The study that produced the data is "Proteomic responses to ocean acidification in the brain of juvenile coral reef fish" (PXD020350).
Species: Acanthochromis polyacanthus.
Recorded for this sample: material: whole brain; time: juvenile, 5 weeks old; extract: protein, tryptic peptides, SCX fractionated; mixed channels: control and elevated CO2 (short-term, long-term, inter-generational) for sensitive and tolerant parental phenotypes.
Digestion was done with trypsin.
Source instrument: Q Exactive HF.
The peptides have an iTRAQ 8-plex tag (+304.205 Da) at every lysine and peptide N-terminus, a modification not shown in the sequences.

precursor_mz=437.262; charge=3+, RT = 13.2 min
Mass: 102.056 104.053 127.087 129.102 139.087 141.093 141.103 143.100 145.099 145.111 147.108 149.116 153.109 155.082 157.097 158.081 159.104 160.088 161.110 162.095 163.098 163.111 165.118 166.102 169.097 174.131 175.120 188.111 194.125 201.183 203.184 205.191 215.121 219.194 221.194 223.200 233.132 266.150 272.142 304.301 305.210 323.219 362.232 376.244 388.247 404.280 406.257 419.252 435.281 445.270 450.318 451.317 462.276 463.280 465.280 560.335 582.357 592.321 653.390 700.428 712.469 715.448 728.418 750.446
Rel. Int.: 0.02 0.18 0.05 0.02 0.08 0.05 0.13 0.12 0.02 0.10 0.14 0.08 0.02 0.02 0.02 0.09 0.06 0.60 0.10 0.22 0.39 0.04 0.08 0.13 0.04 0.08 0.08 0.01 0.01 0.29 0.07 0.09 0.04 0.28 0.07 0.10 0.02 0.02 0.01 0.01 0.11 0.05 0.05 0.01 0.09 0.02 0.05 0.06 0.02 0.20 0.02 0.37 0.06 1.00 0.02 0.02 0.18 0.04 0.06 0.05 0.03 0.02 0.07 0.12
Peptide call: TGPPAMK
Est. probability: 0.99
Other contenders: -
Calculated mass: 1308.7685 Da
Backbone bonds with an ion: 6 of 6
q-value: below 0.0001
Taxon: Acanthochromis polyacanthus
Neutral mass: 1308.764 Da
Stretches of unproven order: none
Ions assigned:
104.053	imm(M)
266.150	PPA internal
305.210	intact tag
406.257	b1
435.281	a2
445.270	b2-H2O
451.317	y1
463.280	b2
560.335	b3
582.357	y2
653.390	y3
700.428	a5
728.418	b5
750.446	y4